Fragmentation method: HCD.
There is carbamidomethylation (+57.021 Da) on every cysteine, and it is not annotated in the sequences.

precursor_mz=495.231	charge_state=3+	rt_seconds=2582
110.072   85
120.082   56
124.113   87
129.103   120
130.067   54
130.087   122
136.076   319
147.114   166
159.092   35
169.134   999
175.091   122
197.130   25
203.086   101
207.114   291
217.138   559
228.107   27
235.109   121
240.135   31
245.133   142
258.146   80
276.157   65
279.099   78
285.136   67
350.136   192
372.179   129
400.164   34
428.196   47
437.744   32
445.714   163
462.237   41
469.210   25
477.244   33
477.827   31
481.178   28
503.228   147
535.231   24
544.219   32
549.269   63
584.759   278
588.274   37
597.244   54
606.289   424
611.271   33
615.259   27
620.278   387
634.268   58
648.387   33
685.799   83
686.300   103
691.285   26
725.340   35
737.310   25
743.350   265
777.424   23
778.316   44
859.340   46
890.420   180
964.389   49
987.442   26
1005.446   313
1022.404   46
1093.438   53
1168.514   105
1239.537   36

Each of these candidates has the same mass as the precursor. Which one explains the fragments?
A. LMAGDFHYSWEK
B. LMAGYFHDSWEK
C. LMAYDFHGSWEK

C, sequence LMAYDFHGSWEK. Matched b and y ions per candidate: 10 for A, 10 for B and 16 for C.

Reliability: 99%
Annotation: [(147.11, "y1"), (276.16, "y2"), (462.24, "y3"), (549.27, "y4"), (606.29, "y5"), (743.35, "y6"), (372.18, "y6(2+)"), (890.42, "y7"), (445.71, "y7(2+)"), (1005.45, "y8"), (503.23, "y8(2+)"), (1168.51, "y9"), (584.76, "y9(2+)"), (620.28, "y10(2+)"), (685.80, "y11(2+)"), (245.13, "b2"), (129.10, "y1-H2O"), (130.09, "y1-NH3"), (258.15, "y2-H2O"), (130.07, "y2-NH3(2+)"), (588.27, "y5-H2O"), (725.34, "y6-H2O"), (987.44, "y8-H2O"), (611.27, "y10-H2O(2+)"), (217.14, "a2"), (175.09, "internal MA-CO"), (203.09, "internal MA"), (207.11, "internal AY-CO"), (235.11, "internal AY"), (279.10, "internal YD"), (285.14, "internal FH"), (350.14, "internal AYD"), (400.16, "internal DFH"), (481.18, "internal MAYD"), (110.07, "H immonium"), (120.08, "F immonium"), (136.08, "Y immonium"), (159.09, "W immonium"), (686.30, "y11(2+) M+1")]